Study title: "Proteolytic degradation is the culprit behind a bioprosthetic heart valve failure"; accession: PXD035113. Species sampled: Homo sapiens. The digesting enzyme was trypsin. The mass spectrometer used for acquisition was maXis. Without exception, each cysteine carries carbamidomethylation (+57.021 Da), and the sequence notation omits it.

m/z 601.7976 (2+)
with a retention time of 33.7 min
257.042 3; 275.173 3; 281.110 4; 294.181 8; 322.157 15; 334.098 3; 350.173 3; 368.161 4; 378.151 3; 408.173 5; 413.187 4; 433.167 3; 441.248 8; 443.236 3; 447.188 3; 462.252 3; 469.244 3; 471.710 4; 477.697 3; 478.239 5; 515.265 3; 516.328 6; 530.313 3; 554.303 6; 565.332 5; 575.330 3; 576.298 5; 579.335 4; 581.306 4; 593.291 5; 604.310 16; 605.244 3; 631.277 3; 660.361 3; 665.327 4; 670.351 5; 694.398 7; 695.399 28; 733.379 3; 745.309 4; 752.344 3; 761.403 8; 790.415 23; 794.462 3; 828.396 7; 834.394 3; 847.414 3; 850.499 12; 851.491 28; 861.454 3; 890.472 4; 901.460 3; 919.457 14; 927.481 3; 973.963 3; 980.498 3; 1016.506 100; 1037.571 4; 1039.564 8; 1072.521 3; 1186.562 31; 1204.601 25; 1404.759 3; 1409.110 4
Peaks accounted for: y2+ +FK = 294.181 | y3+ +F = 441.248 | y4+ +Y = 604.310 | y6+ +SV = 790.415 | y7+ +E = 919.457 | y8+ +P = 1016.506 | b3+ +WPE = 413.187 | y7-H2O+ = 901.460 | prec-NH3++ = 593.291 | int SVY = 350.173
Likeliest peptide: WPESVYFFK
Estimated confidence: 0.99
Alternatives: n/a
Monoisotopic mass: 1201.5808 Da | Precursor mass error: -0.1 ppm | Bonds covered: 6 of 8 | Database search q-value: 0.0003 | Organism: Homo sapiens | Stretches of unproven order: S4-V5, F8-K9